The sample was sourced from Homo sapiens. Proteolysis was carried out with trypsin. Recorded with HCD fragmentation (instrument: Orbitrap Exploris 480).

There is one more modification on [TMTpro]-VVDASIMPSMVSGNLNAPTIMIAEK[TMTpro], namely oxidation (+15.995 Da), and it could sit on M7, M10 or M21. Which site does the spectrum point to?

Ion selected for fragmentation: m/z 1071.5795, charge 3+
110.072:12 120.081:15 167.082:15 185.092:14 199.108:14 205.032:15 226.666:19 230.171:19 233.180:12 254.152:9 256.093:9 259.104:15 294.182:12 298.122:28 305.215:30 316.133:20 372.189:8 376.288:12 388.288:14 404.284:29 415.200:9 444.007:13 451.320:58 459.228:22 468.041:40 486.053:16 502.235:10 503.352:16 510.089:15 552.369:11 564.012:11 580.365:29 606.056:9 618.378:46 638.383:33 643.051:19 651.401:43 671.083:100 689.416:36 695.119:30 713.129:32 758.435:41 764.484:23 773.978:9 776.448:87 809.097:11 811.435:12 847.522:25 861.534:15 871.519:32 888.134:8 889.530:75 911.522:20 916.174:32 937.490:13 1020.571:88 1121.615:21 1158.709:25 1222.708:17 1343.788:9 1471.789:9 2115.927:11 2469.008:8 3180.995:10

On the basis of y5 at 911.522 and y8 at 1222.708, the site that fits is M21, not M10. It is M21, and not M7, that fits y5 at 911.522, b7 at 1020.571 and y8 at 1222.708. Result: site M21, [TMTpro]-VVDASIMPSMVSGNLNAPTIM[Oxidation]IAEK[TMTpro].

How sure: very strong, 99%
Labelled peaks:
int. PS-18 167.082
int. PS 185.092
int. PT 199.108
int. SGN 259.104
int. MPS-18 298.122
intact tag 305.215
int. MPS 316.133
int. SGNL 372.189
a1 376.288
b1 404.284
int. PSMV 415.200
y1 451.320
int. PTIM[Oxidation] 459.228
int. PSMVS 502.235
b2 503.352
y2 580.365
b3 618.378
y3 651.401
b4 689.416
b5-18 758.435
y4 764.484
b5 776.448
y5-64 847.522
a6 861.534
b6-18 871.519
b6 889.530
y5 911.522
b7 1020.571
y8-64 1158.709
y8 1222.708
y10-64 1343.788